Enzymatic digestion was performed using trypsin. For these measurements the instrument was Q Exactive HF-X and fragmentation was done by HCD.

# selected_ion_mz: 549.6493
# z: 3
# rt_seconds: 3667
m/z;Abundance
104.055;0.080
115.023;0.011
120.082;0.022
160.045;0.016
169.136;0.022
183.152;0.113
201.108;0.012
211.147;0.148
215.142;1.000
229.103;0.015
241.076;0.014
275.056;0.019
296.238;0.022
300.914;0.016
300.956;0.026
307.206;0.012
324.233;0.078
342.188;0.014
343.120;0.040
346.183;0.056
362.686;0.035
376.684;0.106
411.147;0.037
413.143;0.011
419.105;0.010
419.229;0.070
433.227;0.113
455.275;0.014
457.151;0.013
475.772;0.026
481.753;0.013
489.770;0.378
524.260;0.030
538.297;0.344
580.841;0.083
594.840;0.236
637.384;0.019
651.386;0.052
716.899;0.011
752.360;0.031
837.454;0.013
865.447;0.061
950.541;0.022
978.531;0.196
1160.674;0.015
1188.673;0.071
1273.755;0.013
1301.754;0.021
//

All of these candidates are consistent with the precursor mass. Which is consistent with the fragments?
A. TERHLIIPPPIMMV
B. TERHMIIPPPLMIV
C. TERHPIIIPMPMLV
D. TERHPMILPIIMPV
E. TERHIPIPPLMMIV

Answer: D
b and y ions matched in the spectrum: 1 for A, 4 for B, 3 for C, 15 for D and 1 for E.

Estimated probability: 99%
Peak assignments: imm M (104.055), int LP-CO (183.152), int PM-CO (201.108), int LP (211.147), y2 (215.142), int PM (229.103), int ILP (324.233), int PMI (342.188), y3 (346.183), b6²⁺ (376.684), b7²⁺ (433.227), int PMIL (455.275), b8²⁺ (489.770), b4 (524.260), b9²⁺ (538.297), b10²⁺ (594.840), b11²⁺ (651.386), b12²⁺ (716.899), b6 (752.360), a7 (837.454), b7 (865.447), a8 (950.541), b8 (978.531), a10 (1160.674), b10 (1188.673), a11 (1273.755), b11 (1301.754)